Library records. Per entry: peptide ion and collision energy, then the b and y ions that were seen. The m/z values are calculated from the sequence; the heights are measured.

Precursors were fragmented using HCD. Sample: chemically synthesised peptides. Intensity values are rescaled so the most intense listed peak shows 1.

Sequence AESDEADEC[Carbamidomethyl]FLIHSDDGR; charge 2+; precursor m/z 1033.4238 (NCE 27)
mz:175.12 | h:0.08 | id:y1
mz:232.14 | h:0.31 | id:y2
mz:347.17 | h:0.17 | id:y3
mz:403.15 | h:0.07 | id:b4
mz:462.19 | h:0.08 | id:y4
mz:549.23 | h:0.37 | id:y5
mz:603.23 | h:0.07 | id:b6
mz:674.80 | h:0.13 | id:y11^2+
mz:686.29 | h:1.00 | id:y6
mz:718.25 | h:0.11 | id:b7
mz:732.31 | h:0.10 | id:y12^2+
mz:767.83 | h:0.08 | id:y13^2+
mz:799.37 | h:0.38 | id:y7
mz:832.35 | h:0.16 | id:y14^2+
mz:889.87 | h:0.08 | id:y15^2+
mz:912.45 | h:0.13 | id:y8
mz:933.38 | h:0.25 | id:y16^2+
mz:1007.33 | h:0.08 | id:b9
mz:1059.52 | h:0.15 | id:y9
mz:1154.39 | h:0.07 | id:b10
mz:1219.55 | h:0.14 | id:y10
mz:1267.48 | h:0.10 | id:b11
mz:1348.59 | h:0.17 | id:y11
mz:1463.62 | h:0.19 | id:y12
mz:1517.62 | h:0.16 | id:b13
mz:1719.68 | h:0.10 | id:b15
mz:1834.71 | h:0.13 | id:b16

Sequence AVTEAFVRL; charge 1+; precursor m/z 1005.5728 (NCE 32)
mz:171.11 | h:0.08 | id:b2
mz:272.16 | h:0.12 | id:b3
mz:288.20 | h:0.16 | id:y2
mz:387.27 | h:0.08 | id:y3
mz:401.20 | h:0.28 | id:b4
mz:472.24 | h:0.56 | id:b5
mz:534.34 | h:0.12 | id:y4
mz:605.38 | h:1.00 | id:y5
mz:619.31 | h:0.52 | id:b6
mz:718.38 | h:0.12 | id:b7
mz:734.42 | h:0.08 | id:y6
mz:835.47 | h:0.04 | id:y7
mz:874.48 | h:0.44 | id:b8

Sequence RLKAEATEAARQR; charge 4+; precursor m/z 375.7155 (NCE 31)
mz:175.12 | h:0.14 | id:y1
mz:235.17 | h:0.19 | id:b4^2+
mz:265.66 | h:0.01 | id:y4^2+
mz:270.19 | h:0.22 | id:b2
mz:277.82 | h:0.01 | id:y7^3+
mz:299.69 | h:0.05 | id:b5^2+
mz:301.18 | h:0.23 | id:y5^2+
mz:303.18 | h:0.05 | id:y2
mz:335.21 | h:0.03 | id:b6^2+
mz:365.70 | h:0.18 | id:y6^2+
mz:385.73 | h:0.02 | id:b7^2+
mz:398.29 | h:0.28 | id:b3
mz:416.23 | h:0.57 | id:y7^2+
mz:442.58 | h:0.03 | id:b12^3+
mz:448.58 | h:0.03 | id:y12^3+
mz:450.25 | h:0.02 | id:b8^2+
mz:451.74 | h:1.00 | id:y8^2+
mz:469.32 | h:0.08 | id:b4
mz:516.27 | h:0.52 | id:y9^2+
mz:551.78 | h:0.25 | id:y10^2+
mz:598.37 | h:0.03 | id:b5
mz:615.83 | h:0.04 | id:y11^2+
mz:672.37 | h:0.02 | id:y12^2+